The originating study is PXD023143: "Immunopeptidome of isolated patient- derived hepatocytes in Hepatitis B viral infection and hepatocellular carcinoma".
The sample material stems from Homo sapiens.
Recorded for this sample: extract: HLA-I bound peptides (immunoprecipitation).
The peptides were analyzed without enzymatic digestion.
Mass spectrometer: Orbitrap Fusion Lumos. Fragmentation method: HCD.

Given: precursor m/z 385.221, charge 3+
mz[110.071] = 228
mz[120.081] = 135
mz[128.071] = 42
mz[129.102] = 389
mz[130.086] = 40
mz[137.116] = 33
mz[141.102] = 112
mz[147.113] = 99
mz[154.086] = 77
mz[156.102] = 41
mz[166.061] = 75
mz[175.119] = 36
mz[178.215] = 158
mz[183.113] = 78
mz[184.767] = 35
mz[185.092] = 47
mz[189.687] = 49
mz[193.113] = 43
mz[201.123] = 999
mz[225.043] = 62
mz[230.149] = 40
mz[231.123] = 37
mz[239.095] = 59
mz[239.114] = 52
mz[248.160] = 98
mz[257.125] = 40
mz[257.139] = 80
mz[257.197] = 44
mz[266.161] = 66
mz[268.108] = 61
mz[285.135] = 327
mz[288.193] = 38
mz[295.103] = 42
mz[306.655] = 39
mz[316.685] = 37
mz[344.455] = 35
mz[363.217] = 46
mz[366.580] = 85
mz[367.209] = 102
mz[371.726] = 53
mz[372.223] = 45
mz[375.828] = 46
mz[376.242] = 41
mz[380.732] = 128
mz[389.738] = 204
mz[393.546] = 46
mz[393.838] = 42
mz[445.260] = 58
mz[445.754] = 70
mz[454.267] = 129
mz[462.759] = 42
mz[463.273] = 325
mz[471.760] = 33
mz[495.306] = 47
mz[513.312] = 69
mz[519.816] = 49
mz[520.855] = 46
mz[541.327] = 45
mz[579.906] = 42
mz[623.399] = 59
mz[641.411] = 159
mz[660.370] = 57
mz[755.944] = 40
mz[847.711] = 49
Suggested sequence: DIFHKKHTK 99%
PTMs: none
Molecular formula: C53H84N16O13
Calculated mass: 1152.6404 Da
Matched intensity: 66%
From protein: MIT domain-containing protein 1 (MITD1, Q8WV92)
Position in protein: 239-247
Organism: Homo sapiens
Stretches of unproven order: none
Identified fragments: 110.071 imm. H, 120.081 imm. F, 129.102 y1-H2O, 130.086 y1-NH3, 147.113 y1, 193.113 y3(2+), 201.123 a2, 230.149 y2-H2O, 239.114 internal-HT, 248.160 y2, 257.125 b4(2+), 257.139 internal-FH-CO, 257.197 internal-KK, 266.161 internal-HK, 285.135 internal-FH, 367.209 y3-H2O, 380.732 y6-H2O(2+), 389.738 y6(2+), 454.267 y7-H2O(2+), 463.273 y7(2+), 495.306 y4-H2O, 513.312 y4, 519.816 y8(2+), 541.327 internal-FHKK, 623.399 y5-H2O, 641.411 y5